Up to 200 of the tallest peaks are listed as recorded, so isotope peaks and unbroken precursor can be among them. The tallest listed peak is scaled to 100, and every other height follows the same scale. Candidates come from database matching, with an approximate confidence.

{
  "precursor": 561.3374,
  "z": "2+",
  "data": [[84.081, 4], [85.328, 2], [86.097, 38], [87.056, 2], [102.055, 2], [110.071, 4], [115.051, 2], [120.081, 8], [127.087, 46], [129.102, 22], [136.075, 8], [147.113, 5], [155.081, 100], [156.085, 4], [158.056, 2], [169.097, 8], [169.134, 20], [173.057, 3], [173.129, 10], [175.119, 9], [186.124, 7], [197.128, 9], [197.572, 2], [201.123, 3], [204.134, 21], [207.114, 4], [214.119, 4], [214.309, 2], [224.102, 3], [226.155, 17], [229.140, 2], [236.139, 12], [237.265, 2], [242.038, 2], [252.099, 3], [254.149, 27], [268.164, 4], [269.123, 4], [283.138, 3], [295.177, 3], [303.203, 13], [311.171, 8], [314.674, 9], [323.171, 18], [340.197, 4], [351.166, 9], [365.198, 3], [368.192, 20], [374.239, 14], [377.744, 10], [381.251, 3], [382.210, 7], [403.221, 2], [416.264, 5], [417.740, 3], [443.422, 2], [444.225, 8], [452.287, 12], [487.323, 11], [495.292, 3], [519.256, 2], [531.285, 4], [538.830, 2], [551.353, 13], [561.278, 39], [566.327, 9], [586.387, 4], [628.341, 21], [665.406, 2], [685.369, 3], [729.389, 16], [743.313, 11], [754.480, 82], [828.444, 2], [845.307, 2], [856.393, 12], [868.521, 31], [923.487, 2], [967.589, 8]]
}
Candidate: GPVNPAVLAVGK
Reliability: 99%
Molecular formula: C51H88N14O14
Monoisotopic mass: 1120.6604 Da
Precursor error: -0.2 ppm
Explained intensity: 70%
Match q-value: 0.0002
Source protein: cAMP-regulated phosphoprotein 19 (NEMVEDRAFT_v1g247595, A7SV53)
Position in protein: 62-73
Precursor neutral mass: 1120.660 Da
Explained peaks: 84.081: K-17 immonium, 86.097: L/I immonium, 87.056: N immonium, 127.087: a2, 129.102: y1-18, 147.113: y1, 155.081: b2, 156.085: b2 13C, 169.097: internal PA, 169.134: internal PV-28, 186.124: y2-18, 197.128: internal PV, 204.134: y2, 214.119: internal VN, 226.155: a3, 236.139: b3-18, 254.149: b3, 268.164: internal PAV, 283.138: internal NPA, 303.203: y3, 311.171: internal PVN, 340.197: a4, 351.166: b4-17, 368.192: b4, 374.239: y4, 377.744: y8(2+), 381.251: internal PAVL, 382.210: internal VNPA, 452.287: internal PAVLA, 487.323: y5, 519.256: b6-17, 551.353: internal PAVLAV, 586.387: y6, 754.480: y8, 868.521: y9, 967.589: y10

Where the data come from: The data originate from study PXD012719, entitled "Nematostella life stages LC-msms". Sample origin: Nematostella vectensis. The enzyme used for digestion was trypsin. Acquisition instrument: Q Exactive. The software merged each recognised isotope cluster into one peak at charge 1.